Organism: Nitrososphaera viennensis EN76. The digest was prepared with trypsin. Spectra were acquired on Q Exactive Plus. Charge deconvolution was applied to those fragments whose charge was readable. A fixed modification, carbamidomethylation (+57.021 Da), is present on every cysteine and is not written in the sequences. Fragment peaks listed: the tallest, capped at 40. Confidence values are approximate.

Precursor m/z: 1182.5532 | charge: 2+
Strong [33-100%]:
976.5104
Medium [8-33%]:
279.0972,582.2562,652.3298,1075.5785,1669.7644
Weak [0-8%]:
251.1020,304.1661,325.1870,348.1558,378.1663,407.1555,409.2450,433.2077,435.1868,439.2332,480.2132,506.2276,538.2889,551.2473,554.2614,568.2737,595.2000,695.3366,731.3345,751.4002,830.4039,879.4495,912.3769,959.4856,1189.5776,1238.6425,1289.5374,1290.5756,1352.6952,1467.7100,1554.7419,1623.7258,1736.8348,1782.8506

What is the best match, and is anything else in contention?
DYVGFIDSDNYVPGAVNEYVK
Assignment confidence: 99%

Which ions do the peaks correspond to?
409.2450: y3 | 538.2889: y4 | 652.3298: y5 | 751.4002: y6 | 879.4495: y8 | 976.5104: y9 | 1075.5785: y10 | 1238.6425: y11 | 1352.6952: y12 | 1467.7100: y13 | 1554.7419: y14 | 1669.7644: y15 | 1782.8506: y16 | 279.0972: b2 | 378.1663: b3 | 435.1868: b4 | 582.2562: b5 | 695.3366: b6 | 1289.5374: b11 | 959.4856: y9-NH3 | 251.1020: a2 | 554.2614: a5 | 304.1661: internal VGF | 325.1870: internal VPGA | 407.1555: internal NEY | 433.2077: internal GFID | 439.2332: internal PGAVN | 506.2276: internal VNEY | 568.2737: internal PGAVNE

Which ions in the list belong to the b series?
b2, b3, b4, b5, b6 and b11.

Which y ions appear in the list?
y3, y4, y5, y6, y8, y9, y10, y11, y12, y13, y14, y15 and y16.

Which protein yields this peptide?
Mannosyl-3-phosphoglycerate synthase (mngA, A0A060HDM7), residues 165 to 185.